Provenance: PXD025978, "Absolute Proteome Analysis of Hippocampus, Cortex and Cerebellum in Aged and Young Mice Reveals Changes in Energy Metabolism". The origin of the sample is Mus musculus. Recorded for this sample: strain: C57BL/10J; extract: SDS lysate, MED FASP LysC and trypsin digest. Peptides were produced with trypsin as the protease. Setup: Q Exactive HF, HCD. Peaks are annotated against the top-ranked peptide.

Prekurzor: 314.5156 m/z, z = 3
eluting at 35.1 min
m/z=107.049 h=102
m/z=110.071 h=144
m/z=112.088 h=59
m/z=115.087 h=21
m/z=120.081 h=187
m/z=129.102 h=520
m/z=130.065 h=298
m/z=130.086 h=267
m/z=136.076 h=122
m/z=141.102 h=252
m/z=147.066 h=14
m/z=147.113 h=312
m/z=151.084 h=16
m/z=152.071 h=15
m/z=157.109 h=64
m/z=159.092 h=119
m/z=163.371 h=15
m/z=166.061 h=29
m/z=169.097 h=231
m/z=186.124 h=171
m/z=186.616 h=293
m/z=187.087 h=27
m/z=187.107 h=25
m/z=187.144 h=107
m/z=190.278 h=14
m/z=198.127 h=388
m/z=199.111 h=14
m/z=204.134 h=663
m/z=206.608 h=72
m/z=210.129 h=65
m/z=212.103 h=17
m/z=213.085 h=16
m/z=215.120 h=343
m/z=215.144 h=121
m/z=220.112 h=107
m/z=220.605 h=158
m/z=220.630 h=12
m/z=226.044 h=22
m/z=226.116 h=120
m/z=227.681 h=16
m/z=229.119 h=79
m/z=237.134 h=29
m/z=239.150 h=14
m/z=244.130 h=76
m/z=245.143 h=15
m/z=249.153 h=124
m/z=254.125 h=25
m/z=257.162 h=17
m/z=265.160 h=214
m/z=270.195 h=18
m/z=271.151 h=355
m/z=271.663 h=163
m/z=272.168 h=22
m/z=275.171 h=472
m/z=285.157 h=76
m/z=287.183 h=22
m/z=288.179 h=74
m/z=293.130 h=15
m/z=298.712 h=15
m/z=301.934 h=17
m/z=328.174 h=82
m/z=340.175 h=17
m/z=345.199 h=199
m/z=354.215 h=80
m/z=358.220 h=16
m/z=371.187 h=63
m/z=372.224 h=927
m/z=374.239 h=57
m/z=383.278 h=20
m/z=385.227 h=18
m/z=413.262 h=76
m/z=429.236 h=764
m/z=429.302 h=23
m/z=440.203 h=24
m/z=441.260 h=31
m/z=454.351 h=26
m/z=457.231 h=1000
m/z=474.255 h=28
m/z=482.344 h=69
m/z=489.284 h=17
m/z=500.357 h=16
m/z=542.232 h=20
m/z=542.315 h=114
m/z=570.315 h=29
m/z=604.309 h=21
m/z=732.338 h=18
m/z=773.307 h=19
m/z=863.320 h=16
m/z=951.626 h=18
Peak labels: 147.113 (y1); 204.134 (y2); 275.171 (y3); 372.224 (y4); 186.616 (y4(2+)); 271.151 (b2); 457.231 (b3); 229.119 (b3(2+)); 570.315 (b4); 129.102 (y1-H2O); 130.086 (y1-NH3); 186.124 (y2-H2O); 187.107 (y2-NH3); 257.162 (y3-H2O); 354.215 (y4-H2O); 254.125 (b2-NH3); 440.203 (b3-NH3); 220.112 (b3-H2O(2+)); 220.605 (b3-NH3(2+)); 429.236 (a3); 141.102 (internal-PA-CO); 169.097 (internal-PA); 112.088 (imm R-NH3); 159.092 (imm W)
Possible peptides:
  RNWIPAGK (99%)
Chemical formula: C43H68N14O10
Calculated monoisotopic mass: 940.5243 Da
Precursor error: +0.7 ppm
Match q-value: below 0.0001
Precursor neutral mass: 940.525 Da
Order taken from the database: R1-N2